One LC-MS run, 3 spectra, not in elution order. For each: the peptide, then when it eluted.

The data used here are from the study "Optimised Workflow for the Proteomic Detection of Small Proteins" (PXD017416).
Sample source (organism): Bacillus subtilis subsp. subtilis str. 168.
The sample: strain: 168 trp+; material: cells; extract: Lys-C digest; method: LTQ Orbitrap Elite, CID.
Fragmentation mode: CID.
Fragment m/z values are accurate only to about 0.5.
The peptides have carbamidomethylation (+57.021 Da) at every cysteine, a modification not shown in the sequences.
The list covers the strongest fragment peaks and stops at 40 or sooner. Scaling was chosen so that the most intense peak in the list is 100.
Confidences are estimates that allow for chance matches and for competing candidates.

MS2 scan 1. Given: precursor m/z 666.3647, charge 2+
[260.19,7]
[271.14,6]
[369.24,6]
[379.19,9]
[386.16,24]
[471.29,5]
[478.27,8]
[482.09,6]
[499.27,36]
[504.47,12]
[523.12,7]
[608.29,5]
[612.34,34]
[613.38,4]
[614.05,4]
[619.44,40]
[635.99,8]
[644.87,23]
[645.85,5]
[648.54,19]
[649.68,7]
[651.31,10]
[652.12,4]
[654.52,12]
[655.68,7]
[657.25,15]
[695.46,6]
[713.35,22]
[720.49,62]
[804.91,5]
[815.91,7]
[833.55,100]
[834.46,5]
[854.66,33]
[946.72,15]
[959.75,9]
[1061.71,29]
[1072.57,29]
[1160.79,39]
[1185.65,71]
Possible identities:
1. [Carbamyl]-QVDIITDMLIK: 90%
Annotated peaks: 833.55 = y7+, 1185.65 = b10+, 720.49 = y6+, 619.44 = y5+, 1160.79 = y10+, 499.27 = b4+, 612.34 = b5+, 1072.57 = b9+, 1061.71 = y9+, 386.16 = b3+, 713.35 = b6+, 657.25 = precursor-H2O++, 946.72 = y8+, 504.47 = y4+, 959.75 = b8+, 260.19 = y2+, 369.24 = b3-NH3+, 271.14 = b2+, 695.46 = b6-H2O+, 471.29 = a4+, 834.46 = y7+ 13C, 613.38 = b5+ 13C
RT: 149.3 min

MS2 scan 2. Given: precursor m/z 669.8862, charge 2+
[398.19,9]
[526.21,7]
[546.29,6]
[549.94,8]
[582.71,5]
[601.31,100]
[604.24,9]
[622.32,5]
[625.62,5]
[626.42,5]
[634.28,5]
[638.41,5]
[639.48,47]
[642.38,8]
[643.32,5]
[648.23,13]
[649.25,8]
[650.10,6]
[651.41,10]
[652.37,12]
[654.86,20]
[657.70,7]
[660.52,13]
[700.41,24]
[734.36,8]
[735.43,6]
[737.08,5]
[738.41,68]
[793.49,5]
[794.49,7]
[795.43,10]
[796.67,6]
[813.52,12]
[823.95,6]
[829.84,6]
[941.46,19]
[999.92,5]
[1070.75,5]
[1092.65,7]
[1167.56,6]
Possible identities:
1. [Carbamyl]-QLLQLVPEDLK: 90%
Annotated peaks: 601.31 = y5+, 738.41 = b6+, 639.48 = b5+, 700.41 = y6+, 941.46 = y8+, 813.52 = y7+, 795.43 = y7-H2O+, 398.19 = b3+, 526.21 = b4+, 1167.56 = y10+, 622.32 = b5-NH3+
RT: 144.1 min

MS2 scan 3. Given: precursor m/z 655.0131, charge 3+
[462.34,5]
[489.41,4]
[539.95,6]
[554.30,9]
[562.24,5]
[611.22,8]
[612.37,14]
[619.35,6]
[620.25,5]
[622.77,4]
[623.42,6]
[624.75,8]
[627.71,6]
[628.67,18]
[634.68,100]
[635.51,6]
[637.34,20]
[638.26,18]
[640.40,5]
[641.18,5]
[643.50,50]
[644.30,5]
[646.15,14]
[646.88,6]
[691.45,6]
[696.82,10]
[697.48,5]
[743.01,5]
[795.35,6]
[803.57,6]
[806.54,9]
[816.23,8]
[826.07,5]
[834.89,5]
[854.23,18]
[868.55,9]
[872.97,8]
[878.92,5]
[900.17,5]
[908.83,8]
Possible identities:
1. QQTNVRSATK[Carbamyl]DQTTTIK: 85%
Annotated peaks: 854.23 = y15++, 612.37 = y16+++, 696.82 = y12++, 554.30 = b5-NH3+, 806.54 = y7+, 908.83 = b16++ or y16-H2O++, 539.95 = y9++, 691.45 = y6+, 803.57 = y14++, 462.34 = y4+, 489.41 = y8++
RT: 22.6 min